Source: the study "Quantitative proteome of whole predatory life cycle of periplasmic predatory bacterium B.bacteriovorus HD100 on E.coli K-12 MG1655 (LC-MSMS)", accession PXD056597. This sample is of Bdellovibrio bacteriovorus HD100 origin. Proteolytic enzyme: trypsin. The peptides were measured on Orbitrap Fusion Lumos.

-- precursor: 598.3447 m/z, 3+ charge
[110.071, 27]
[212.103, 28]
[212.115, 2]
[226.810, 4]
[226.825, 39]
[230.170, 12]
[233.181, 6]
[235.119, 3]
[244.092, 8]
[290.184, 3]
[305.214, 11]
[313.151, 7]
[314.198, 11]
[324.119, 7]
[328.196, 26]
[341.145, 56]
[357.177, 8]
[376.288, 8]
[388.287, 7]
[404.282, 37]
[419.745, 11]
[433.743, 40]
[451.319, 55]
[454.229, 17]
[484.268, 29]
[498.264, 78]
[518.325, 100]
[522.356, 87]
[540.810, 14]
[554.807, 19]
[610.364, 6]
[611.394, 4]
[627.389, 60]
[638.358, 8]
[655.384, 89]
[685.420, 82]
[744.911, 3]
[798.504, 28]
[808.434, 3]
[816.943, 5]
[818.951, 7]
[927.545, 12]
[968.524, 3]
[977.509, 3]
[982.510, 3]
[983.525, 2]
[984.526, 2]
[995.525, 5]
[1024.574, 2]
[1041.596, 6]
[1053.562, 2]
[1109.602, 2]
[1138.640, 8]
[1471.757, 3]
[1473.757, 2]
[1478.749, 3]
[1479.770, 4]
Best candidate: [TMTpro]-VNHPNELYAK[TMTpro]
Reliability: 0.99
Next best: -
Mods: a TMTpro tag on the N-terminus and a TMTpro tag on K10
Chemical formula: C69[13C]14H131N17[15N]4O22
Cleavages seen: 9 of 9
Protein match: Small ribosomal subunit protein bS1 (rpsA, Q6MP05)
Position in protein: 435-444
Measured neutral mass: 1792.012 Da
Residues whose order the peaks leave open: none
Peak identities: 518.325 b2 | 655.384 b3 | 522.356 y2 | 685.420 y3 | 498.264 b6 2+ | 627.389 a3 | 341.145 int. PNE | 451.319 y1 | 433.743 b5 2+ | 404.282 b1 | 212.103 int. PN | 798.504 y4 | 110.071 H immonium | 328.196 b3 2+ | 554.807 b7 2+ | 454.229 int. PNEL | 927.545 y5 | 305.214 intact tag | 244.092 int. NE | 1138.640 y7 | 376.288 a1 | 357.177 int. NEL | 638.358 y8 2+ | 1041.596 y6 | 995.525 b6 | 977.509 b6-H2O | 235.119 int. HP